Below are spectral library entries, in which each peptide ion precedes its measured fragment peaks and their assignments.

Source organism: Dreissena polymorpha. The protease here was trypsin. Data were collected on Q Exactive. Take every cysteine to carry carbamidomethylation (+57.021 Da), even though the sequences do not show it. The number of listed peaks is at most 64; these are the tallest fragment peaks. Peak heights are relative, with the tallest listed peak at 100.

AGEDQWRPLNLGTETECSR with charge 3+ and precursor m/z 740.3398
159.076  13 <int. GT> / 159.092  24 <immonium W> / 175.119  34 <y1> / 183.149  22 <int. PL-CO> /
187.072  18 <int. GE> / 200.139  13 <int. LN-CO> / 201.124  10 / 211.144  11 <int. PL> /
213.189  16 / 227.066  10 <int. ED-H2O> / 228.134  12 <int. LN> / 230.113  10 <a3> /
244.092  13 <int. DQ> / 244.167  12 / 245.077  11 <int. ED> / 258.108  13 <b3> /
262.150  9 <y2> / 272.171  52 / 299.060  10 / 325.186  24 <int. PLN> /
373.134  17 <b4> / 405.155  9 <y3-NH3> / 422.180  27 <y3> / 445.210  11 /
464.246  10 / 481.288  13 <int. RPLN> / 551.224  26 <y4> / 559.272  38 /
652.272  65 <y5> / 667.367  12 / 718.378  10 / 757.867  12 <y13-H2O²⁺> /
763.311  11 <y6-H2O> / 766.878  26 <y13²⁺> / 778.386  11 / 781.309  38 <y6> /
794.399  39 / 795.412  16 / 835.418  14 / 843.379  34 <b7> /
851.417  11 <y14-NH3²⁺> / 859.917  34 <y14²⁺> / 882.359  39 <y7> / 907.485  22 /
910.456  10 / 915.443  16 <y15-NH3²⁺> / 915.931  11 / 921.371  24 <y8-H2O> /
923.950  24 <y15²⁺> / 939.383  100 <y8> / 972.953  10 <y16-NH3²⁺> / 979.496  11 /
981.462  35 <y16²⁺> / 1036.520  13 / 1037.499  10 / 1052.464  17 <y9> /
1053.493  15 <b9> / 1054.510  12 / 1096.526  9 / 1150.533  11 <b10-NH3> /
1166.517  15 <y10> / 1167.552  41 <b10> / 1280.641  10 <b11> / 1376.640  11 <y12>
ID confidence: 99%

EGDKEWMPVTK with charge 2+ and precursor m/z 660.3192
102.055  6 <a1> / 104.053  7 <immonium M> / 110.072  14 / 112.087  5 /
120.081  13 / 127.086  5 / 129.102  100 <y1-H2O> / 130.086  26 <y1-NH3> /
136.076  12 / 147.113  37 <y1> / 169.061  6 <b2-H2O> / 169.133  15 <int. PV-CO> /
175.119  28 / 197.129  8 <int. PV> / 201.123  8 <int. VT> / 213.346  5 /
213.371  3 / 226.119  17 / 230.150  15 <y2-H2O> / 240.134  5 <int. KE-H2O> /
244.129  7 <int. DK> / 248.160  61 <y2> / 258.145  5 <int. KE> / 286.140  31 /
287.135  5 / 298.176  13 <int. PVT> / 347.228  6 <y3> / 358.174  4 /
371.232  9 / 379.159  4 / 391.677  4 / 394.170  5 /
400.256  10 / 412.181  7 <b4-H2O> / 426.268  4 <y4-H2O> / 444.281  57 <y4> /
509.769  5 <y8²⁺> / 523.212  6 / 541.224  19 <b5-H2O> / 557.361  6 /
559.232  7 <b5> / 575.328  15 <y5> / 577.293  7 / 603.272  5 /
616.305  34 / 642.320  11 / 643.300  9 / 651.316  11 <precursor-H2O²⁺> /
699.305  3 / 727.302  7 <b6-H2O> / 745.317  7 <b6> / 761.398  16 <y6> /
796.437  6 / 808.429  6 / 809.436  12 / 822.450  15 /
858.345  18 <b7-H2O> / 867.512  5 / 876.356  18 <b7> / 890.443  14 <y7> /
895.516  8 / 898.484  4 / 921.514  8 / 1042.582  4
ID confidence: 99%